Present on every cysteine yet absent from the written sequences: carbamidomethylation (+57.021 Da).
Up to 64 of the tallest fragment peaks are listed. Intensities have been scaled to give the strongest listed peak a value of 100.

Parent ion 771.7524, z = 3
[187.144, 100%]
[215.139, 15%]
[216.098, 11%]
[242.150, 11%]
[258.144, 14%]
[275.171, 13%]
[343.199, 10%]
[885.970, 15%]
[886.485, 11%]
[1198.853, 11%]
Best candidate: TLQSLAEDGVVDRSLAAQAIQK [tentative]
Measured neutral mass: 2312.235 Da
Ion assignments:
275.17	y2
885.97	y17++
215.14	b2
343.20	b3
258.14	y2-NH3
187.14	a2
216.10	int QS
242.15	int LQ

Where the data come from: The sample material stems from Microbacterium sp. Recorded for this sample: strain: Viu2A. Proteins were subjected to digestion with trypsin. The experiment used Q Exactive HF as its mass spectrometer.